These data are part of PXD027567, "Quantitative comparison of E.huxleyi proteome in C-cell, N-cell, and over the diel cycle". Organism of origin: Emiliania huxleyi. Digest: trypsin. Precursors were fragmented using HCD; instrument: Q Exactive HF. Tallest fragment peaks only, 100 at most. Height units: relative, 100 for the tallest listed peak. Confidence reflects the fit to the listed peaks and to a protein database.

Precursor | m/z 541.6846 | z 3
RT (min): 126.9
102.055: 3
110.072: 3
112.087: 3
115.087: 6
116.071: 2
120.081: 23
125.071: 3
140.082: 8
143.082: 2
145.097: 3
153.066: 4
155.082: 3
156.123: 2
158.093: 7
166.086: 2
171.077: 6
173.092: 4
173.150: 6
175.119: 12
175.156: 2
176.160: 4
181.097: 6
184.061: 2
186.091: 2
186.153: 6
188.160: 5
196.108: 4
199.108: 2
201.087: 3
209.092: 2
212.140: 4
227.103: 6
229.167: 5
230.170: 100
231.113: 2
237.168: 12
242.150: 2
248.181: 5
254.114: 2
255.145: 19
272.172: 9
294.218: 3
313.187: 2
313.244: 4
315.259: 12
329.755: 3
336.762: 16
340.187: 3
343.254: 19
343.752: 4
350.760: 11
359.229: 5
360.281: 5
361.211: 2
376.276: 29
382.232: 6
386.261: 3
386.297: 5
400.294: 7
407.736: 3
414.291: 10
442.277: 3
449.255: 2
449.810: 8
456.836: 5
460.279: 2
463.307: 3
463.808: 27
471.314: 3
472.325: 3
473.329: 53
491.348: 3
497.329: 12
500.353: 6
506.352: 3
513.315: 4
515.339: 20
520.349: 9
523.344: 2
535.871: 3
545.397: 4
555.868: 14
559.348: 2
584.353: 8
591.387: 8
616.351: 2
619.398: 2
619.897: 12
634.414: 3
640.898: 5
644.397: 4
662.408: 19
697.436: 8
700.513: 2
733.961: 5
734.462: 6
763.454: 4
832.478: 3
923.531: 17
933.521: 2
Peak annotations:
102.055,imm. E
112.087,imm. R-NH3
158.093,y1-NH3
175.119,y1
230.170,intact tag
242.150,int AGL
255.145,y2-NH3
272.172,y2
313.187,int IAAG
315.259,a1
340.187,int PEI
343.254,b1
350.760,b2^2+
442.277,y4
463.808,b4^2+
513.315,y5
520.349,b5^2+
555.868,b6^2+
584.353,y6
591.387,b7^2+
619.897,b8^2+
640.898,y10^2+
697.436,y7
700.513,b2
923.531,y9
Candidate sequences:
1. [TMT6plex]-LK[TMT6plex]PEIAAGLPR (0.99)
Modified residues: a TMT 6/10/11-plex tag on the N-terminus and a TMT 6/10/11-plex tag on K2
Error: +2.1 ppm
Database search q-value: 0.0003
Observed mass: 1622.032 Da
Residues the ladder does not order: P3-E4